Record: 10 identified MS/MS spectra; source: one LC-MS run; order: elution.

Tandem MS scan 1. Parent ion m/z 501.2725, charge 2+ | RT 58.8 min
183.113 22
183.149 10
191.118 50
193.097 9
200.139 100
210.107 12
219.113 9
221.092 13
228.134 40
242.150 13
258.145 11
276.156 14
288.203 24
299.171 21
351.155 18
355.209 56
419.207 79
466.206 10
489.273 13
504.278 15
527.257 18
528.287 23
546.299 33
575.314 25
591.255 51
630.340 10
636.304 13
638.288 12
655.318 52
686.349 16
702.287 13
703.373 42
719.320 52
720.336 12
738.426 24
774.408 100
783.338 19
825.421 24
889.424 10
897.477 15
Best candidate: NLAQASEIR, 99%
Modified residues: none
Precursor error: +0.3 ppm
Bonds covered: 5 of 8
From protein: NADH:ubiquinone reductase (non-electrogenic) (ndh, Q8KFF8)
Taxon: Chlorobaculum tepidum
Order not fixed by the main ion series: N1-L2, S6-E7, I8-R9
What each peak is:
183.113 22 unassigned
183.149 10 unassigned
191.118 50 unassigned
193.097 9 unassigned
200.139 100 a2+
210.107 12 unassigned
219.113 9 unassigned
221.092 13 unassigned
228.134 40 b2+
242.150 13 unassigned
258.145 11 unassigned
276.156 14 unassigned
288.203 24 y2+
299.171 21 b3+
351.155 18 unassigned
355.209 56 unassigned
419.207 79 unassigned
466.206 10 unassigned
489.273 13 unassigned
504.278 15 y4+
527.257 18 unassigned
528.287 23 unassigned
546.299 33 unassigned
575.314 25 y5+
591.255 51 unassigned
630.340 10 unassigned
636.304 13 unassigned
638.288 12 unassigned
655.318 52 unassigned
686.349 16 y6-NH3+
702.287 13 unassigned
703.373 42 y6+
719.320 52 unassigned
720.336 12 unassigned
738.426 24 unassigned
774.408 100 y7+
783.338 19 unassigned
825.421 24 unassigned
889.424 10 unassigned
897.477 15 unassigned

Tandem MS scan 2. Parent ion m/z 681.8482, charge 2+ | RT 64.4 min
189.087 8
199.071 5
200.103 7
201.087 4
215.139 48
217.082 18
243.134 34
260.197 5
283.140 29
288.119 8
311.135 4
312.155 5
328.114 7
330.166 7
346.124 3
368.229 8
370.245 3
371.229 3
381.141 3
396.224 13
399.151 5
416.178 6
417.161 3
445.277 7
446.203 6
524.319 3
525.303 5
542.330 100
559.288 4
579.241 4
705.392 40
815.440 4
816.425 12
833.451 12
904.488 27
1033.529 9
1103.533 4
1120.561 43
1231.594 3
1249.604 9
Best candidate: IESEAQYPGQIK, 99%
Modified residues: none
Precursor error: -0.6 ppm
Bonds covered: 9 of 11
From protein: Ribonuclease Y (rny, Q8KEF5)
Taxon: Chlorobaculum tepidum
Order not fixed by the main ion series: G9-Q10, I11-K12
What each peak is:
189.087 8 ES-CO internal
199.071 5 ES-H2O internal
200.103 7 AQ internal
201.087 4 EA internal
215.139 48 a2+
217.082 18 ES internal
243.134 34 b2+
260.197 5 y2+
283.140 29 PGQ internal
288.119 8 SEA internal
311.135 4 unassigned
312.155 5 b3-H2O+
328.114 7 ESE-H2O internal
330.166 7 b3+
346.124 3 ESE internal
368.229 8 unassigned
370.245 3 y3-H2O+
371.229 3 y3-NH3+
381.141 3 unassigned
396.224 13 PGQI internal
399.151 5 unassigned
416.178 6 SEAQ internal
417.161 3 ESEA internal
445.277 7 y4+
446.203 6 QYPG internal
524.319 3 unassigned
525.303 5 y5-NH3+
542.330 100 y5+
559.288 4 unassigned
579.241 4 unassigned
705.392 40 y6+
815.440 4 unassigned
816.425 12 y7-NH3+
833.451 12 y7+
904.488 27 y8+
1033.529 9 y9+
1103.533 4 y10-NH3+
1120.561 43 y10+
1231.594 3 y11-H2O+
1249.604 9 y11+

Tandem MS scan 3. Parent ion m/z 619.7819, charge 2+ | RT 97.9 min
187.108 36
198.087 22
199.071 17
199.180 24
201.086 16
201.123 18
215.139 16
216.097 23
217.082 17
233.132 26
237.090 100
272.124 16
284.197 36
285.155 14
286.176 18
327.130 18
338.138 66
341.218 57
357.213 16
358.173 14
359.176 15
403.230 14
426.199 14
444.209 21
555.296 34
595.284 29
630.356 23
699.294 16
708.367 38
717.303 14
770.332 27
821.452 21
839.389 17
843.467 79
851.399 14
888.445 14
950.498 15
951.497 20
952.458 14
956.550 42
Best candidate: GASETAEAAITAM[Oxidation], 90%
Modified residues: oxidation on M13
Precursor error: -0.3 ppm
Bonds covered: 4 of 12
From protein: Sulfur oxidation protein SoxZ (soxZ, Q8KDM8)
Taxon: Chlorobaculum tepidum
Order not fixed by the main ion series: G1-S3, E4-A8, A9-I10, A12-M13
What each peak is:
187.108 36 unassigned
198.087 22 b3-H2O+
199.071 17 unassigned
199.180 24 unassigned
201.086 16 unassigned
201.123 18 unassigned
215.139 16 unassigned
216.097 23 b3+
217.082 17 unassigned
233.132 26 unassigned
237.090 100 y2+
272.124 16 AEA internal
284.197 36 unassigned
285.155 14 unassigned
286.176 18 AIT internal
327.130 18 b4-H2O+
338.138 66 y3+
341.218 57 unassigned
357.213 16 AAIT internal
358.173 14 unassigned
359.176 15 unassigned
403.230 14 unassigned
426.199 14 unassigned
444.209 21 unassigned
555.296 34 unassigned
595.284 29 unassigned
630.356 23 unassigned
699.294 16 b8-H2O+
708.367 38 unassigned
717.303 14 b8+
770.332 27 b9-H2O+
821.452 21 unassigned
839.389 17 unassigned
843.467 79 unassigned
851.399 14 unassigned
888.445 14 unassigned
950.498 15 unassigned
951.497 20 unassigned
952.458 14 unassigned
956.550 42 unassigned
Probably mixed in: AVIIGGVAGVNAAK/2 at m/z 620.37, with b3+ 284.197, y4+ 403.230, y7+ 630.356, y10+ 843.467, y11+ 956.550

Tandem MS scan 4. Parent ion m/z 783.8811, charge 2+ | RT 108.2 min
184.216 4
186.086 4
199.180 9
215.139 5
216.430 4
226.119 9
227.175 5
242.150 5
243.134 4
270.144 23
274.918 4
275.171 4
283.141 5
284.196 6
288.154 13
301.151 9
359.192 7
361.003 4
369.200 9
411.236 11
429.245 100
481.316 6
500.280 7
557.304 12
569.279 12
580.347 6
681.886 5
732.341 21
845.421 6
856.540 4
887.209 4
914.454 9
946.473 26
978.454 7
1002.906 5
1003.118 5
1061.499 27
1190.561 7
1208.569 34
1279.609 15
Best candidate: SSLAFDTLYAEGHR, 99%
Modified residues: none
Precursor error: +0.1 ppm
Bonds covered: 8 of 13
From protein: UvrABC system protein A (uvrA2, Q8KF05)
Taxon: Chlorobaculum tepidum
Order not fixed by the main ion series: S1-L3, A10-E11, G12-R14
What each peak is:
184.216 4 unassigned
186.086 4 unassigned
199.180 9 unassigned
215.139 5 TL internal
216.430 4 unassigned
226.119 9 unassigned
227.175 5 unassigned
242.150 5 unassigned
243.134 4 unassigned
270.144 23 b3-H2O+
274.918 4 unassigned
275.171 4 unassigned
283.141 5 unassigned
284.196 6 unassigned
288.154 13 b3+
301.151 9 unassigned
359.192 7 b4+
361.003 4 unassigned
369.200 9 y3+
411.236 11 unassigned
429.245 100 unassigned
481.316 6 unassigned
500.280 7 unassigned
557.304 12 unassigned
569.279 12 y5+
580.347 6 unassigned
681.886 5 unassigned
732.341 21 y6+
845.421 6 y7+
856.540 4 unassigned
887.209 4 unassigned
914.454 9 unassigned
946.473 26 y8+
978.454 7 unassigned
1002.906 5 unassigned
1003.118 5 unassigned
1061.499 27 y9+
1190.561 7 y10-H2O+
1208.569 34 y10+
1279.609 15 y11+

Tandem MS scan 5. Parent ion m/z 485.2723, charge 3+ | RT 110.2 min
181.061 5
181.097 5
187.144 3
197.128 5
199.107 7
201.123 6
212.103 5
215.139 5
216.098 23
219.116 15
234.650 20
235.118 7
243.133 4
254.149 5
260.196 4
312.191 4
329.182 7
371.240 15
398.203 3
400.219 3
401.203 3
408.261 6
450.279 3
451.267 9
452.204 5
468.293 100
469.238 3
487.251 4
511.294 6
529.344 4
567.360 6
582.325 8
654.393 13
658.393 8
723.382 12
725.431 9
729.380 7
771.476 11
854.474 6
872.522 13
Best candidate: SQIASLEASVPPVR, 99%
Modified residues: none
Precursor error: +1.0 ppm
Bonds covered: 10 of 13
From protein: ABC-type export system, outer membrane channel protein (CT0554, Q8KEX8)
Taxon: Chlorobaculum tepidum
Order not fixed by the main ion series: S1-Q2, P12-R14
What each peak is:
181.061 5 unassigned
181.097 5 unassigned
187.144 3 unassigned
197.128 5 VP internal
199.107 7 unassigned
201.123 6 SL internal
212.103 5 unassigned
215.139 5 LE-CO internal
216.098 23 b2+
219.116 15 unassigned
234.650 20 y4++
235.118 7 unassigned
243.133 4 LE internal
254.149 5 unassigned
260.196 4 unassigned
312.191 4 unassigned
329.182 7 b3+
371.240 15 y3+
398.203 3 unassigned
400.219 3 b4+
401.203 3 ASLE internal
408.261 6 unassigned
450.279 3 y4-H2O+
451.267 9 y4-NH3+
452.204 5 unassigned
468.293 100 y4+
469.238 3 b5-H2O+
487.251 4 b5+
511.294 6 unassigned
529.344 4 unassigned
567.360 6 y5+
582.325 8 b6-H2O+
654.393 13 y6+
658.393 8 unassigned
723.382 12 unassigned
725.431 9 y7+
729.380 7 b7+
771.476 11 unassigned
854.474 6 y8+
872.522 13 unassigned

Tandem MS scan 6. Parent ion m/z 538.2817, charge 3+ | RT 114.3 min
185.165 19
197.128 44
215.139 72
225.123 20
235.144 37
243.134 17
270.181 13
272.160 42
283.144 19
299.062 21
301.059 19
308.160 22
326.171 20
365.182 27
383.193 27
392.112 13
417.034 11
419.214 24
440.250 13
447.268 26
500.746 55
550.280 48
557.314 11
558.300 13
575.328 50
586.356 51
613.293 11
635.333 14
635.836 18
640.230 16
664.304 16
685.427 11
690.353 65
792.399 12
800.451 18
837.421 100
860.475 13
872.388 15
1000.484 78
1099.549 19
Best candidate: ELTGLVYFDQSGRK, 99%
Modified residues: none
Precursor error: -1.5 ppm
Bonds covered: 8 of 13
From protein: DUF4292 domain-containing protein (CT1212, Q8KD43)
Taxon: Chlorobaculum tepidum
Order not fixed by the main ion series: E1-L2, G4-L5, S11-K14
What each peak is:
185.165 19 unassigned
197.128 44 unassigned
215.139 72 a2+
225.123 20 b2-H2O+
235.144 37 unassigned
243.134 17 b2+
270.181 13 GLV internal
272.160 42 LTG internal
283.144 19 unassigned
299.062 21 unassigned
301.059 19 unassigned
308.160 22 unassigned
326.171 20 b3-H2O+
365.182 27 unassigned
383.193 27 b4-H2O+
392.112 13 unassigned
417.034 11 unassigned
419.214 24 y7++
440.250 13 unassigned
447.268 26 y4+
500.746 55 y8++
550.280 48 y9++
557.314 11 y5-H2O+
558.300 13 y5-NH3+
575.328 50 y5+
586.356 51 unassigned
613.293 11 unassigned
635.333 14 y11++
635.836 18 y11++ iso1
640.230 16 unassigned
664.304 16 unassigned
685.427 11 unassigned
690.353 65 y6+
792.399 12 unassigned
800.451 18 unassigned
837.421 100 y7+
860.475 13 unassigned
872.388 15 unassigned
1000.484 78 y8+
1099.549 19 y9+

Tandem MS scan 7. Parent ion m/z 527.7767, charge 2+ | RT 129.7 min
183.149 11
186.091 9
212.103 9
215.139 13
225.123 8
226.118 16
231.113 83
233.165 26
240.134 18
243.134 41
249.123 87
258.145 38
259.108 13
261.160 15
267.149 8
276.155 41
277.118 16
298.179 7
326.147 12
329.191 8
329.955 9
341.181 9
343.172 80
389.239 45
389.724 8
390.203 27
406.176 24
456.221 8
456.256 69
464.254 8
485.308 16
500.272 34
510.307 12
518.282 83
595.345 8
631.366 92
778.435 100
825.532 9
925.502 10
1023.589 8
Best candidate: EFFLEIEK, 99%
Modified residues: none
Precursor error: +0.6 ppm
Bonds covered: 6 of 7
From protein: Methionine--tRNA ligase (metG, P59077)
Taxon: Chlorobaculum tepidum
Order not fixed by the main ion series: E7-K8
What each peak is:
183.149 11 unassigned
186.091 9 unassigned
212.103 9 unassigned
215.139 13 LE-CO internal
225.123 8 LE-H2O internal
226.118 16 unassigned
231.113 83 unassigned
233.165 26 FL-CO internal
240.134 18 unassigned
243.134 41 LE internal
249.123 87 a2+
258.145 38 y2-H2O+
259.108 13 b2-H2O+
261.160 15 FL internal
267.149 8 unassigned
276.155 41 y2+
277.118 16 b2+
298.179 7 unassigned
326.147 12 unassigned
329.191 8 unassigned
329.955 9 unassigned
341.181 9 unassigned
343.172 80 unassigned
389.239 45 y3+
389.724 8 y6++
390.203 27 FLE internal
406.176 24 b3-H2O+
456.221 8 unassigned
456.256 69 unassigned
464.254 8 unassigned
485.308 16 unassigned
500.272 34 y4-H2O+
510.307 12 unassigned
518.282 83 y4+
595.345 8 unassigned
631.366 92 y5+
778.435 100 y6+
825.532 9 unassigned
925.502 10 y7+
1023.589 8 unassigned

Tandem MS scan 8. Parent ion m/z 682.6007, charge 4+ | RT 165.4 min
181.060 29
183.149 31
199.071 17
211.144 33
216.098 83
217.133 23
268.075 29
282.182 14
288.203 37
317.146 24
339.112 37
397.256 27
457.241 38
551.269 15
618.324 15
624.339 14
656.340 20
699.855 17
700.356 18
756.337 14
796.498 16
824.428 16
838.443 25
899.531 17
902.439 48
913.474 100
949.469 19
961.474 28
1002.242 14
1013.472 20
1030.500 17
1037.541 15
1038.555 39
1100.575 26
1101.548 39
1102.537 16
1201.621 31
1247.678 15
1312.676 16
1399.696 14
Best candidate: SQTPISIHEFLYPLAQGM[Oxidation]DSVHLK, 90%
Modified residues: oxidation on M18
Precursor error: -0.0 ppm
Bonds covered: 7 of 23
From protein: Tyrosine--tRNA ligase (tyrS, Q8KEW9)
Taxon: Chlorobaculum tepidum
Order not fixed by the main ion series: S1-Q2, P4-Y12, P13-L14, G17-V21, H22-K24
What each peak is:
181.060 29 unassigned
183.149 31 PI-CO internal
199.071 17 b2-NH3+
211.144 33 PI internal
216.098 83 b2+
217.133 23 unassigned
268.075 29 unassigned
282.182 14 PLA internal
288.203 37 unassigned
317.146 24 b3+
339.112 37 unassigned
397.256 27 y3+
457.241 38 unassigned
551.269 15 y10++
618.324 15 b11-H2O++
624.339 14 y12-CH4SO++
656.340 20 y12++
699.855 17 b12-H2O++
700.356 18 b12-NH3++
756.337 14 unassigned
796.498 16 unassigned
824.428 16 unassigned
838.443 25 y8-CH4SO+
899.531 17 unassigned
902.439 48 y8+
913.474 100 b16++
949.469 19 unassigned
961.474 28 unassigned
1002.242 14 unassigned
1013.472 20 y9-NH3+
1030.500 17 y9+
1037.541 15 y10-CH4SO+
1038.555 39 unassigned
1100.575 26 unassigned
1101.548 39 y10+
1102.537 16 unassigned
1201.621 31 unassigned
1247.678 15 y12-CH4SO+
1312.676 16 unassigned
1399.696 14 b12-NH3+

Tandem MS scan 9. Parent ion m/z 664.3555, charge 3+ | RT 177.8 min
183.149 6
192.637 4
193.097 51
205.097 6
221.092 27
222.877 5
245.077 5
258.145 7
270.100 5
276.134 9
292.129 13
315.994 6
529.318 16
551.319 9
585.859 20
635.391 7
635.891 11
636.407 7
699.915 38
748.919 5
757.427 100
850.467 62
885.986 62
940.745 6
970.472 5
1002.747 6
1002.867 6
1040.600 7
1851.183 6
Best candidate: GYAWDEVIAAARPVLGFR, 90%
Modified residues: none
Precursor error: +1.1 ppm
Bonds covered: 7 of 17
From protein: NAD-dependent epimerase/dehydratase family protein/3-beta hydroxysteroid dehydrogenase/isomerase family protein (CT1949, Q8KB45)
Taxon: Chlorobaculum tepidum
Order not fixed by the main ion series: G1-Y2, A9-R18
What each peak is:
183.149 6 unassigned
192.637 4 unassigned
193.097 51 a2+
205.097 6 GF internal
221.092 27 b2+
222.877 5 unassigned
245.077 5 DE internal
258.145 7 unassigned
270.100 5 unassigned
276.134 9 unassigned
292.129 13 b3+
315.994 6 unassigned
529.318 16 y10++
551.319 9 unassigned
585.859 20 y11++
635.391 7 y12++
635.891 11 unassigned
636.407 7 unassigned
699.915 38 y13++
748.919 5 y14-NH3++
757.427 100 y14++
850.467 62 y15++
885.986 62 y16++
940.745 6 unassigned
970.472 5 unassigned
1002.747 6 unassigned
1002.867 6 unassigned
1040.600 7 y10-NH3+
1851.183 6 unassigned

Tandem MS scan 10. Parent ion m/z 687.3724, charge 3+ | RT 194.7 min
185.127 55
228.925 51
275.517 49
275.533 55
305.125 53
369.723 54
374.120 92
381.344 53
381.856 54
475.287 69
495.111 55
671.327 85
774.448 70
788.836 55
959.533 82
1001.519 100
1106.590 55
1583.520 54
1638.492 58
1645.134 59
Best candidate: AIIDEELVAFGQWLNTLK, 90%
Modified residues: none
Precursor error: -1.8 ppm
Bonds covered: 6 of 17
From protein: Glutamyl-tRNA reductase (hemA, Q93ST4)
Taxon: Chlorobaculum tepidum
Order not fixed by the main ion series: A1-I2, I3-E6, L7-A9, G11-Q12, W13-L14, N15-K18
What each peak is:
185.127 55 b2+
228.925 51 unassigned
275.517 49 unassigned
275.533 55 unassigned
305.125 53 unassigned
369.723 54 unassigned
374.120 92 DEE internal
381.344 53 unassigned
381.856 54 unassigned
475.287 69 y4+
495.111 55 unassigned
671.327 85 b6+
774.448 70 y6+
788.836 55 unassigned
959.533 82 y8+
1001.519 100 unassigned
1106.590 55 y9+
1583.520 54 unassigned
1638.492 58 unassigned
1645.134 59 unassigned

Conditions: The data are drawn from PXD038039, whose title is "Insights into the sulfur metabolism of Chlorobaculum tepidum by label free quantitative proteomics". Species: Chlorobaculum tepidum TLS. Sample details: material: whole cell lysate; time: 40 hours post incubation. Digestion of the proteins employed trypsin. Method used for fragmentation: HCD.